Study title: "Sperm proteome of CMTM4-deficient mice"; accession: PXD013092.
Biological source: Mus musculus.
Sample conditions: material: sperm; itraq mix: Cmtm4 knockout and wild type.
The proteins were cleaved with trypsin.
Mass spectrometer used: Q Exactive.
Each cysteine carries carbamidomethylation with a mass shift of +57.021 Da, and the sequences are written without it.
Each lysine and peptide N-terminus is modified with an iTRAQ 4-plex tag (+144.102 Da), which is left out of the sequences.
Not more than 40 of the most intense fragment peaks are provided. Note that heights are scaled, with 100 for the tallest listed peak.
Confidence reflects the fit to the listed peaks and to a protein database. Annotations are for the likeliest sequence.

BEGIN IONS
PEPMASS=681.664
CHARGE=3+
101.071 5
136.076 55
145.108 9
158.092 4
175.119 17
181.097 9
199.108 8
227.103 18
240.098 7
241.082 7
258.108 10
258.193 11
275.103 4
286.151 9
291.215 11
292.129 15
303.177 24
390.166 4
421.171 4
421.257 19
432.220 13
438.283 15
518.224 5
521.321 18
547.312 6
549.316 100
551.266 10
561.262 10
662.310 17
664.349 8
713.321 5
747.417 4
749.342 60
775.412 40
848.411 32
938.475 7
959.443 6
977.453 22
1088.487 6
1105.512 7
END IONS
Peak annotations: 175.119 y1 +R; 303.177 y2 +Q; 432.220 y3 +E; 561.262 y4 +E; 662.310 y5 +T; 749.342 y6 +S; 848.411 y7 +V; 977.453 y8 +E; 1105.512 y9 +Q; 258.193 b1 +L; 421.257 b2 +Y; 549.316 b3 +Q; 775.412 b5 +PE; 938.475 b6 +Y; 158.092 y1-NH3; 286.151 y2-NH3; 959.443 y8-H2O; 1088.487 y9-NH3; 521.321 a3; 747.417 a5; 199.108 int PE-CO; 227.103 int PE; 240.098 int QE-H2O; 258.108 int QE; 292.129 int YQ; 390.166 int PEY; 421.171 int EYQ; 518.224 int YQPE; 101.071 immonium Q; 136.076 immonium Y; 145.108 intact tag
ID: LYQPEYQEVSTEEQR, near certain, 99%
Modified residues: only the fixed ones; Monoisotopic mass: 2041.9714 Da; Intensity explained: 88%; Backbone bonds with an ion: 13 of 14; Organism: Mus musculus